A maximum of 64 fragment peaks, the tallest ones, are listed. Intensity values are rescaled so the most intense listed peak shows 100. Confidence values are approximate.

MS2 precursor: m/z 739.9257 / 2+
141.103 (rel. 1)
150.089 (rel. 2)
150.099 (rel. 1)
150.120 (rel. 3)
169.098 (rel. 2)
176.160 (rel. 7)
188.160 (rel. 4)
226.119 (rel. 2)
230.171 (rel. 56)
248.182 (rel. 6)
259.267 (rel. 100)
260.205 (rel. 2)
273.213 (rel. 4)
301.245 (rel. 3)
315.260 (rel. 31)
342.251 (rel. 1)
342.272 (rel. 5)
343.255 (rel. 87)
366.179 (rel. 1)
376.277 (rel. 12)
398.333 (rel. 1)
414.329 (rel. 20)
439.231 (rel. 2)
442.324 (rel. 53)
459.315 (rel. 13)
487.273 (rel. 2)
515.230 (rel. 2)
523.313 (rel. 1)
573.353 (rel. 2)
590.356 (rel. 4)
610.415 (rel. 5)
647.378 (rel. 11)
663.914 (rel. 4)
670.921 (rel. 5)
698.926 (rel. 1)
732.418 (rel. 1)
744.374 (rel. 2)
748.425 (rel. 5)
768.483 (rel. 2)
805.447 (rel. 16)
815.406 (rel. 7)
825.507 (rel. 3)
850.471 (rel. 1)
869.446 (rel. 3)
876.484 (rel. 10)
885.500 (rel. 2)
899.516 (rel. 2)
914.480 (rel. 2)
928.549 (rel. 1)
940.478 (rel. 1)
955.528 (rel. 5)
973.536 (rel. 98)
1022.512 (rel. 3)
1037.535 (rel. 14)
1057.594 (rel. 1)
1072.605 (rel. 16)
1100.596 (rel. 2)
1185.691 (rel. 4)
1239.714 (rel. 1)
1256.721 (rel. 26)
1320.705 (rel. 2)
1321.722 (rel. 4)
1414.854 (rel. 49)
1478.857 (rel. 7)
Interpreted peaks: {"y8-CH4SO": 973.536, "b1": 343.255, "intact tag": 230.171, "b2": 442.324, "a1": 315.260, "a2": 414.329, "y6-CH4SO": 805.447, "y9-CH4SO": 1072.605, "y8": 1037.535, "y2-CH4SO": 459.315, "y1": 376.277, "y4-CH4SO": 647.378, "y7-CH4SO": 876.484, "parent": 1478.857, "y5-CH4SO": 748.425, "b4": 610.415, "y3-CH4SO": 590.356, "b7": 825.507, "y6": 869.446, "internal PAGTGM": 515.230, "b6": 768.483, "internal PAG": 226.119, "y2": 523.313, "y7": 940.478}
Top hit: (+229.16)-LVPAGTGMM(+15.99)K(+229.16) (good); else (+229.16)-LVPAGTGM(+15.99)MK(+229.16) (speculative)
Explained intensity: 63%
Bond coverage: 8 of 9
Species: Bacillus subtilis
Measured neutral mass: 1477.837 Da
Residues whose order the peaks leave open: G5-T6

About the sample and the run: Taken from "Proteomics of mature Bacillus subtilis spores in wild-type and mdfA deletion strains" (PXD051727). The material is from Bacillus subtilis PY79. Conditions of this sample: strain: PY79; material: mature spores; extract: high pH reversed-phase peptide fraction; fraction: 7. The digestion used trypsin. MS/MS acquired on Orbitrap Fusion.